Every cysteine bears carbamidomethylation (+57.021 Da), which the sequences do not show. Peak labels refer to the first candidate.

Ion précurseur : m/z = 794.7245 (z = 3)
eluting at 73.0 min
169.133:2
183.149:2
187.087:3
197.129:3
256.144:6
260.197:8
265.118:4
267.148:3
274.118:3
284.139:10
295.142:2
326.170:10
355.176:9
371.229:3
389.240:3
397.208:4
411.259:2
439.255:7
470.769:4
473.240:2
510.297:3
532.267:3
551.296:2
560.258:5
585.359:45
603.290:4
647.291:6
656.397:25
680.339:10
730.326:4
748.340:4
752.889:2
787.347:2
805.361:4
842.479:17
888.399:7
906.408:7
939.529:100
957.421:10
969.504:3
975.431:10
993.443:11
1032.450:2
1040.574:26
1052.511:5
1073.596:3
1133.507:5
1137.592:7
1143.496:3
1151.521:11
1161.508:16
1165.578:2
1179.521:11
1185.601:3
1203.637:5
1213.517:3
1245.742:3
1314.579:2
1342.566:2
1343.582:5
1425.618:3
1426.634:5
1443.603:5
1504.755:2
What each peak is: 169.13 [internal PV-28]; 197.13 [internal PV]; 256.14 [internal PW-28]; 260.20 [y2]; 265.12 [internal YT]; 267.15 [a2]; 274.12 [internal SW]; 284.14 [internal PW]; 295.14 [b2]; 326.17 [internal PVE]; 355.18 [internal PWA]; 371.23 [y3-18]; 389.24 [y3]; 397.21 [internal APVE]; 439.26 [internal PVEI]; 532.27 [a4]; 551.30 [internal PWAPV]; 560.26 [b4]; 585.36 [y5]; 647.29 [b5]; 656.40 [y6]; 680.34 [internal PWAPVE]; 730.33 [b6-18]; 748.34 [b6]; 787.35 [b7-18]; 805.36 [b7]; 842.48 [y7]; 888.40 [b8-18]; 906.41 [b8]; 939.53 [y8]; 975.43 [b9-18]; 993.44 [b9]; 1040.57 [y9]; 1151.52 [a10]; 1161.51 [b10-18]; 1179.52 [b10]; 1203.64 [y10]; 1425.62 [b12-18]
Proposed sequence: FFQHSTGTSWYTPWAPVEIK
How sure: high
Calculated monoisotopic mass: 2381.1481 Da
Error: +1.5 ppm
Matched intensity: 82%
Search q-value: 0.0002
Protein: Beta-hexosaminidase (SMACR_04610, A0A8S9A4X4)
Taxon: Sordaria macrospora
Peptide ends: one end was not made by the enzyme
Residues whose order the peaks leave open: Q3-H4, P16-V17, I19-K20

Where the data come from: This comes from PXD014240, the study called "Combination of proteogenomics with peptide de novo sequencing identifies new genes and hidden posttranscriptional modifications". Organism(s): Sordaria macrospora. Sample details: strain: R19027 (wild type); genotype: wild type; genome: PRJNA391581; material: mycelium; time: 7 days; medium: BMM liquid medium; method: trypsin digestion, pH 8. The digest was prepared with trypsin.